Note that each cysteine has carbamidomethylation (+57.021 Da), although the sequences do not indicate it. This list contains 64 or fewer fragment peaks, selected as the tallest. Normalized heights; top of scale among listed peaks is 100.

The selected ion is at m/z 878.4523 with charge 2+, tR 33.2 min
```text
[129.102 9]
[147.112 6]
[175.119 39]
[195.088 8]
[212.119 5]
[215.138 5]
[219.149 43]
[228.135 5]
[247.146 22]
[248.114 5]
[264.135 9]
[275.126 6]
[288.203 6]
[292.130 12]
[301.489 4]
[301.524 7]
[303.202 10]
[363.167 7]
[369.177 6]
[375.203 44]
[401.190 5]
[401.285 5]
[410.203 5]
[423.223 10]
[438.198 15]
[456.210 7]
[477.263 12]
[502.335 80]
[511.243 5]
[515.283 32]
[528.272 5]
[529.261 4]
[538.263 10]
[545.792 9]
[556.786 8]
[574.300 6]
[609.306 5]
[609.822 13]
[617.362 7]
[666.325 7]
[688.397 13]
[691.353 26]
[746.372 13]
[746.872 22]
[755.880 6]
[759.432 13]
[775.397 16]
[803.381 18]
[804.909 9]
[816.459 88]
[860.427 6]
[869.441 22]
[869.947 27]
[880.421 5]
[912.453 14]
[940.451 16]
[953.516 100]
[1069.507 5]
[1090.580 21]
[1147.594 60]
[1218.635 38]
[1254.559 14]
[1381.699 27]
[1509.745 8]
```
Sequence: FVQYAGHHGAADTLLR (near certain, 99%)
Modified residues: none; Calculated monoisotopic mass: 1754.8853 Da; Precursor error: +2.7 ppm; Intensity explained: 83%; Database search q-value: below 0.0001
Annotated peaks: y1 175.119, GH internal 195.088, TL internal 215.138, a2 219.149, VQ internal 228.135, b2 247.146, QY-CO internal 264.135, HH internal 275.126, y2 288.203, QY internal 292.130, QYA internal 363.167, b3 375.203, y3 401.285, y9^2 477.263, y4 502.335, b4 538.263, y10^2 545.792, y11^2 574.300, b5 609.306, y12^2 609.822, y5 617.362, b6 666.325, y6 688.397, y13^2 691.353, y14-H2O^2 746.372, y14-NH3^2 746.872, y7 759.432, b7 803.381, y15^2 804.909, y8 816.459, parent-H2O^2 869.441, parent-NH3^2 869.947, a8 912.453, b8 940.451, y9 953.516, y10 1090.580, y11 1147.594, y12 1218.635, b12 1254.559, y13 1381.699, y14 1509.745

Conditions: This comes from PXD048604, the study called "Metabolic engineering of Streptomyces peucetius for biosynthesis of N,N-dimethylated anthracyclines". Derived from Streptomyces peucetius subsp. caesius. Biomass lysed in SDS buffer, chloroform-methanol precipitation, RapiGest, DTT/iodoacetamide, trypsin digestion, StageTip C18 desalting; nanoLC (HSS T3 C18) on Q Exactive HF, positive DDA, MaxQuant LFQ. Proteins were proteolysed with trypsin. Fragment spectra were generated by HCD and measured on Q Exactive HF.